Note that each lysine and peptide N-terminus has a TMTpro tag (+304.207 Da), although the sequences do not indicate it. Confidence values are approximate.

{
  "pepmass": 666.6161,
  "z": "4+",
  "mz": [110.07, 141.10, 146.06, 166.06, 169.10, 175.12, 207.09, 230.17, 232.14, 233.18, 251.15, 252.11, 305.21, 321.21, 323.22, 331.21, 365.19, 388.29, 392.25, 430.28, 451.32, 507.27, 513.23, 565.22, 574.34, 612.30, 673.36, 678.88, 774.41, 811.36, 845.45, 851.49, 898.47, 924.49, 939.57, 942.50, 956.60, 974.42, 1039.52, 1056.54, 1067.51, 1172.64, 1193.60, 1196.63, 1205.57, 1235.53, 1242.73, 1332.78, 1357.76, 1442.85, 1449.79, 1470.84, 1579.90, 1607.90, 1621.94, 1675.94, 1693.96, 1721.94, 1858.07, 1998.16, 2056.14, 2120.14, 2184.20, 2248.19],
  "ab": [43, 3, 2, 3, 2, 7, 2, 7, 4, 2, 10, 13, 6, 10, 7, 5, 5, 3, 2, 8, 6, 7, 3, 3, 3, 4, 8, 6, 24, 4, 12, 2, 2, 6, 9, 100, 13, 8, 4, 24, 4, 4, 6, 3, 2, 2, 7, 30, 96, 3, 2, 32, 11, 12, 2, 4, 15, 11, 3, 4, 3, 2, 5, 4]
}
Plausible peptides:
#1 SDKW[Trp->Kynurenin]IDIHNPATNEVVGR (confidence 0.90)
Elemental formula: C104[13C]14H189N29[15N]4O36; Theoretical neutral mass: 2662.4324 Da; Mass error: +1.1 ppm; Share of listed intensity explained: 74%; Backbone bonds with an ion: 15 of 17; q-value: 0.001; From protein: Methylmalonate-semialdehyde/malonate-semialdehyde dehydrogenase [acylating], mitochondrial (Aldh6a1, Q9EQ20); Residues: 53-70; Residues whose order the peaks leave open: W4-I5, N13-E14
Annotated peaks:
H immonium	110.07
int. PA-CO	141.10
int. PA	169.10
y1	175.12
y2	232.14
int. IH	251.15
int. HN	252.11
tag ion	305.21
y3	331.21
int. IHN	365.19
b1	392.25
y4	430.28
b2	507.27
int. PATNE	513.23
int. PATNEV	612.30
y6	673.36
y7	774.41
y8	845.45
int. DKW[Trp->Kynurenin]I	851.49
y9-H2O	924.49
b3	939.57
y9	942.50
y10-NH3	1039.52
y10	1056.54
y11	1193.60
b5	1242.73
b6	1357.76
a7	1442.85
b7	1470.84
a8	1579.90
b8	1607.90
b9	1721.94

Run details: Sample origin: Mus musculus. Sample conditions: strain: C57BL/6J; genotype: wild type; mixed in run: ages 6, 15, 24 and 30 months. The protease used was trypsin. Tandem mass spectra were obtained on Orbitrap Fusion Lumos.